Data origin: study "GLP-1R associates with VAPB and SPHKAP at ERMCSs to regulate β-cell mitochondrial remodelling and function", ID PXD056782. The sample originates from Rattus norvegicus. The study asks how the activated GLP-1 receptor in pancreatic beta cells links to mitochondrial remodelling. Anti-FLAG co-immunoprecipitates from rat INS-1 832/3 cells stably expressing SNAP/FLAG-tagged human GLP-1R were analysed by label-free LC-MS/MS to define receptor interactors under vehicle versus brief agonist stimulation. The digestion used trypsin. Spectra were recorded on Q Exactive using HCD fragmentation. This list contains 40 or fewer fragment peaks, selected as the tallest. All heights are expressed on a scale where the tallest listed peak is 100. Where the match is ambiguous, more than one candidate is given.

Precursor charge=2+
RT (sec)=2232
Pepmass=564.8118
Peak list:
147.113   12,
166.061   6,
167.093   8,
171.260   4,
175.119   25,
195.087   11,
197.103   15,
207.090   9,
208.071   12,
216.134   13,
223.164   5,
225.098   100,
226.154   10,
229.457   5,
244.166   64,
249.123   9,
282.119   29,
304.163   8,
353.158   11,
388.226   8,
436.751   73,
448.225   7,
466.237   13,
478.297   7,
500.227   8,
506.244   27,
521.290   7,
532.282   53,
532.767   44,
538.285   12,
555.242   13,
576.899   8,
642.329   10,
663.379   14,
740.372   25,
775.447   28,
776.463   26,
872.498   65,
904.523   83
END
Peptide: SHGALGFSKPK [99%]
Calculated mass: 1127.6087 Da; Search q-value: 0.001; Protein match: Paternally-expressed gene 3 protein (Peg3, A0A8I5Y6D0); Protein's organism: Rattus norvegicus; Precursor neutral mass: 1127.609 Da; Residues whose order the peaks leave open: G6-K9
Peak labels: 147.113 = y1, 244.166 = y2, 663.379 = y6, 776.463 = y7, 904.523 = y9, 521.290 = y10^2, 225.098 = b2, 282.119 = b3, 353.158 = b4, 466.237 = b5, 226.154 = y2-H2O, 207.090 = b2-H2O, 448.225 = b5-H2O, 197.103 = a2, 167.093 = int. HG-CO, 195.087 = int. HG, 216.134 = int. SK